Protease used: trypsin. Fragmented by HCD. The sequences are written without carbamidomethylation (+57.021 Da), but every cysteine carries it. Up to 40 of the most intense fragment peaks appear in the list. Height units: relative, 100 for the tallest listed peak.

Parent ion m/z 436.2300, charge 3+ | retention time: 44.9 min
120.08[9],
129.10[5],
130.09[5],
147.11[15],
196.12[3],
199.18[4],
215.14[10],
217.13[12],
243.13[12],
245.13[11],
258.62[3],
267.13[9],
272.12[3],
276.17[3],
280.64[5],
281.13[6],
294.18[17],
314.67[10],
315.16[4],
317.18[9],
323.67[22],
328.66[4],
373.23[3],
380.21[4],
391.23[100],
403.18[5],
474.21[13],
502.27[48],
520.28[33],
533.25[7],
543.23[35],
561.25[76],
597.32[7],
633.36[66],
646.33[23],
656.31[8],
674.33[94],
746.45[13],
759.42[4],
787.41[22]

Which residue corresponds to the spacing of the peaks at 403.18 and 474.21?
The gap comes to 71.03. The residue that fits is alanine (A), residue mass 71.04.

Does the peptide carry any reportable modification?
Yes, the peptide is modified: deamidation on Q8.

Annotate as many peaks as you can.
120.08 -> imm(F) | 129.10 -> y1-H2O | 130.09 -> y1-NH3 | 147.11 -> y1 | 196.12 -> y3 2+ | 215.14 -> internal LQ[Deamidated]-CO | 217.13 -> internal PF-CO | 243.13 -> internal LQ[Deamidated] | 245.13 -> internal PF | 272.12 -> b5-H2O 2+ | 276.17 -> y2-H2O | 281.13 -> b5 2+ | 294.18 -> y2 | 317.18 -> y5 2+ | 328.66 -> b6-H2O 2+ | 373.23 -> y3-H2O | 391.23 -> y3 | 403.18 -> b3 | 474.21 -> b4 | 502.27 -> y4-H2O | 520.28 -> y4 | 533.25 -> a5 | 543.23 -> b5-H2O | 561.25 -> b5 | 633.36 -> y5 | 646.33 -> a6 | 674.33 -> b6 | 746.45 -> y6 | 759.42 -> a7 | 787.41 -> b7

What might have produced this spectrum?
MRDASLLQ[Deamidated]PFK [0.90]